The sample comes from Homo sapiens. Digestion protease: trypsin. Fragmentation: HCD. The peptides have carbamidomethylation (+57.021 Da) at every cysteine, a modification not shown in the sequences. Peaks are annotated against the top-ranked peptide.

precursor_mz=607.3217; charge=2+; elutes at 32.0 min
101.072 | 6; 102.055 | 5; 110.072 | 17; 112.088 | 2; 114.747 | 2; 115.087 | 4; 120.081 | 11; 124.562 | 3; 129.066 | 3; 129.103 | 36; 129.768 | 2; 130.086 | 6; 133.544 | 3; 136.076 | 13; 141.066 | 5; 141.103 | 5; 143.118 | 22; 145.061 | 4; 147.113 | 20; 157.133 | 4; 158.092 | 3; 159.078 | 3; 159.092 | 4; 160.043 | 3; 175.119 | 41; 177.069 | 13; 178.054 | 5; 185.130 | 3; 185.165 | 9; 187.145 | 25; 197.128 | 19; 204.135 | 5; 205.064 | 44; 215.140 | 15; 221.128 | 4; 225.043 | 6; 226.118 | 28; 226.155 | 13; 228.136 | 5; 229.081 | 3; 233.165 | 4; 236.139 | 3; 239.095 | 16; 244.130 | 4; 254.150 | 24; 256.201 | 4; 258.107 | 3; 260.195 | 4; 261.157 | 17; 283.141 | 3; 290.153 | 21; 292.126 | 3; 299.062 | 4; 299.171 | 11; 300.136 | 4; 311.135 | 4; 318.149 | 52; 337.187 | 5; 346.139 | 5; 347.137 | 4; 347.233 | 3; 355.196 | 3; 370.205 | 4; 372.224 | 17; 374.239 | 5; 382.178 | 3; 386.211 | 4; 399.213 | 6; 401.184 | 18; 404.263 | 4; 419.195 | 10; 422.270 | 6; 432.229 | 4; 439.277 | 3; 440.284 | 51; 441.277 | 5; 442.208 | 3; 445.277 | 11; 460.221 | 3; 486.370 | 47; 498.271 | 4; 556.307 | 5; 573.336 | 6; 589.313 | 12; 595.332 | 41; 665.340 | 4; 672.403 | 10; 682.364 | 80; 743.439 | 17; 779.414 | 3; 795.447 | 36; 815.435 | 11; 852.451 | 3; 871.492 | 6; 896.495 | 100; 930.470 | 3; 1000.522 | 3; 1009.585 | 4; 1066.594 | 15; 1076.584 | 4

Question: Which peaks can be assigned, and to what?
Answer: 896.50 y8, 682.36 y6, 318.15 b3, 205.06 b2, 175.12 y1, 595.33 y5, 795.45 y7, 187.15 internal-IT-CO, 254.15 b3-CH4SO, 290.15 a3, 197.13 internal-PV, 401.18 b4-H2O, 110.07 imm. H, 215.14 internal-IT, 1066.59 y10, 177.07 a2, 815.44 b8, 419.20 b4, 399.21 y3, 141.07 b2-CH4SO, 300.14 b3-H2O, 665.34 y6-NH3, 1009.59 y9, 355.20 b4-CH4SO, 158.09 y1-NH3, 382.18 y3-NH3, 112.09 imm. R-NH3

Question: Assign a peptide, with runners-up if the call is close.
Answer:
1. M(ox)GITISPVSHR | confident

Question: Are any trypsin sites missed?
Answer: It has none.

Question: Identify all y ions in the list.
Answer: y1, y3, y5, y6, y7, y8, y9 and y10.

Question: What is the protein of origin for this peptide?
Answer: Cytochrome P450 2J2 (CYP2J2, P51589), residues 485 to 495.

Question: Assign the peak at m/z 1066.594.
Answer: The ion y10 gives the peak at m/z 1066.594; it corresponds to the last 10 residues (GITISPVSHR), charge 1+.